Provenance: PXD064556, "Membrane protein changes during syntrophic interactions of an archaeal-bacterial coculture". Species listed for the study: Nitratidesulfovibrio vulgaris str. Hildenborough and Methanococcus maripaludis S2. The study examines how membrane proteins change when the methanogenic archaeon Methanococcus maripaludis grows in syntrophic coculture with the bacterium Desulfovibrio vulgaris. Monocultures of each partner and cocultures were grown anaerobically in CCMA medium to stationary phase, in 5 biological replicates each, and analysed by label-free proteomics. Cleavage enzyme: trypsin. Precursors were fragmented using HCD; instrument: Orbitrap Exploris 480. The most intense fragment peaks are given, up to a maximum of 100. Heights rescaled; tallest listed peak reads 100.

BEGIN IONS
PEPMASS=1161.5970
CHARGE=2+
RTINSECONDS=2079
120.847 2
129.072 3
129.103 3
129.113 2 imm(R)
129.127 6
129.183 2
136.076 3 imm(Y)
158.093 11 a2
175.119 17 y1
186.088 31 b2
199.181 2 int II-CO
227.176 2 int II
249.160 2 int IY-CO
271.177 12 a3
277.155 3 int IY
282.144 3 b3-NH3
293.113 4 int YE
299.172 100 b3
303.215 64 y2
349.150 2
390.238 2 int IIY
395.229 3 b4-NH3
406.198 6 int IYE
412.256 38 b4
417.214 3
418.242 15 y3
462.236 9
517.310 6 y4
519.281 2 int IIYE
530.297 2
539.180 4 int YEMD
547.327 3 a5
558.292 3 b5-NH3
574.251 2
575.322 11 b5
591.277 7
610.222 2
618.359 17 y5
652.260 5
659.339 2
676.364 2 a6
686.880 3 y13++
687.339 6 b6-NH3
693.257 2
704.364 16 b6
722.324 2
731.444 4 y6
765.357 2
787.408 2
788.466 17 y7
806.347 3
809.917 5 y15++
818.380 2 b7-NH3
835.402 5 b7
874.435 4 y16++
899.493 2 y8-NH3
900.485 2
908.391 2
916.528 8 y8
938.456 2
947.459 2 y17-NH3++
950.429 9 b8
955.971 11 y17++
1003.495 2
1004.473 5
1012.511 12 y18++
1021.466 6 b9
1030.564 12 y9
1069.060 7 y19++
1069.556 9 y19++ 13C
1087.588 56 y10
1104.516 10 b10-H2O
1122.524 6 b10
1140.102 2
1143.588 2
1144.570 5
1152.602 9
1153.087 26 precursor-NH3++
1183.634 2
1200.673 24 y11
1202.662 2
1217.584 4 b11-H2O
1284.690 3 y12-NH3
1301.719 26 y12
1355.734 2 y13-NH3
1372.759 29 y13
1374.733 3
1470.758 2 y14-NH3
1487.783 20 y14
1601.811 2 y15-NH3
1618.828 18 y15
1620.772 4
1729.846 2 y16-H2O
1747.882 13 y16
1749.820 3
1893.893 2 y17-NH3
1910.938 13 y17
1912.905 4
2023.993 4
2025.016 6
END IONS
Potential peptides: {"NAIIYEMDATLGNQGLTVDKR": "99%"}
PTMs: none
Calculated mass: 2321.1685 Da
Precursor mass error: +4.7 ppm
Cleavages seen: 19 of 20
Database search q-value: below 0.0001
From protein: DNA-directed RNA polymerase subunit Rpo1C (rpo1C, Q6LXI7)
Protein positions: 277-297
Taxon: Methanococcus maripaludis
Order not shown by the fragments: N1-A2